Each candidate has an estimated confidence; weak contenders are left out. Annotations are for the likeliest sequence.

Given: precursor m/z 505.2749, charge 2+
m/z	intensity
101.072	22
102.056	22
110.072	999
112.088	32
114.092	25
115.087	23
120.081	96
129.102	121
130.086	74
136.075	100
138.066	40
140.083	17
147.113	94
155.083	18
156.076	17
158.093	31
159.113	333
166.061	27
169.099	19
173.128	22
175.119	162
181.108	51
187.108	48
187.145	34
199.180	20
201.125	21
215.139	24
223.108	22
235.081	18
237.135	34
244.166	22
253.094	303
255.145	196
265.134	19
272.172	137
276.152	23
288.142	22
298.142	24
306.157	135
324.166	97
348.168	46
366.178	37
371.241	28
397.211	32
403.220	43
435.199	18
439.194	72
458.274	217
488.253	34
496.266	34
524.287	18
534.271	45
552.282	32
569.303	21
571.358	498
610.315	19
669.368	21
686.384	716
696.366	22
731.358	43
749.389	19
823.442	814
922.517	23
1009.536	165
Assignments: y1 +R at 175.119; y2 +P at 272.172; y3 +V at 371.241; y4 +S at 458.274; y5 +L at 571.358; y6 +D at 686.384; y7 +H at 823.442; y8 +V at 922.517; b2 +SV at 187.108; b3 +H at 324.166; b4 +D at 439.194; b5 +L at 552.282; y1-NH3 at 158.093; y2-NH3 at 255.145; y7-H2O^2 at 403.220; b2-H2O at 169.099; b3-H2O at 306.157; b5-H2O at 534.271; a2 at 159.113; a5 at 524.287; parent-H2O^2 at 496.266; LS-CO internal at 173.128; LS internal at 201.125; VH internal at 237.135; HD internal at 253.094; HDL internal at 366.178; imm. H at 110.072; imm. R-NH3 at 112.088
Putative peptide: SVHDLSVPR (99%)
Modified residues: none
Elemental formula: C43H72N14O14
Precursor mass error: +0.0 ppm
Matched intensity: 78%
Source protein: Mitochondrial carnitine/acylcarnitine carrier protein (Slc25a20, P97521)
Position in protein: 203-211
Observed mass: 1008.535 Da

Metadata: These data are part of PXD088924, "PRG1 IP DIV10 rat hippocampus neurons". Sample organism: Rattus norvegicus. Recorded for this sample: material: primary hippocampal neurons, immunoprecipitate; time: 10 days in vitro. Proteolysis was carried out with trypsin. Spectra from Q Exactive HF-X. Processing: isotope clusters collapsed and converted to charge 1; other peaks left as measured.